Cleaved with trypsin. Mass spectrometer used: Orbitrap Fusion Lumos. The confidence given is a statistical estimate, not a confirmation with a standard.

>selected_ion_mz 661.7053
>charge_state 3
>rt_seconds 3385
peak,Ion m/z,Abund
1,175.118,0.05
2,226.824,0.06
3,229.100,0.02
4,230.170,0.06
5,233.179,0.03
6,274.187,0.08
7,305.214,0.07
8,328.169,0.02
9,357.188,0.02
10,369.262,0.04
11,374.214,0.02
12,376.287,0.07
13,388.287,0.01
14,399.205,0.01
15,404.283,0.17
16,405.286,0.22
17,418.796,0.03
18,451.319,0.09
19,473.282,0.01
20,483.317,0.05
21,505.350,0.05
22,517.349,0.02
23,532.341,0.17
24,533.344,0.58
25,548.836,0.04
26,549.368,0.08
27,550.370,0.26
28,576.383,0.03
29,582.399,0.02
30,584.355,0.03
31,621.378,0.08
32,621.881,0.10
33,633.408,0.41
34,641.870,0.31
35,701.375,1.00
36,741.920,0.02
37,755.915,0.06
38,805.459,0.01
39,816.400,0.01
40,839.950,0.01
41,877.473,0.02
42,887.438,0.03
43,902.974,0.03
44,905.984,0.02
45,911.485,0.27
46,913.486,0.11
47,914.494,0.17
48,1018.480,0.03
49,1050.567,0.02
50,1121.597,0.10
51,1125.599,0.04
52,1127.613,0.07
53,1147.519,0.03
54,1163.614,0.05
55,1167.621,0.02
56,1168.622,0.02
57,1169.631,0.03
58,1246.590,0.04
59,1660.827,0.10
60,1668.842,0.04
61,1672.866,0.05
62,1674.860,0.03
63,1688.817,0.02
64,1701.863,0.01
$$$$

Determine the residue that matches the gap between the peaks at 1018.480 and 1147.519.
The spacing comes out at 129.039. That corresponds to glutamate (E), residue mass 129.043.

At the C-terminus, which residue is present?
Arginine, symbol R.

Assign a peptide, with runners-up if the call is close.
[+304.2071]-K[+304.2071]VEMADPMVAQR (confidence 0.99)

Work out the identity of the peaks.
175.118,y1
305.214,cleaved tag
328.169,int PMV
357.188,y3-NH3
369.262,b1 2+
374.214,y3
399.205,int PMVA
418.796,b2 2+
473.282,y4
483.317,b3 2+
548.836,b4 2+
584.355,b5 2+
641.870,b6 2+
701.375,y6
755.915,b8 2+
816.400,y7
887.438,y8
1018.480,y9
1147.519,y10
1246.590,y11

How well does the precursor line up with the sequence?
Compared with the calculated m/z (661.7052), the error amounts to +0.1 ppm.

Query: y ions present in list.
y1, y3, y4, y6, y7, y8, y9, y10 and y11.

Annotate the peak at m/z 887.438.
The peak at m/z 887.438 is assigned to y8, which represents the last 8 residues (ADPMVAQR), charge 1+.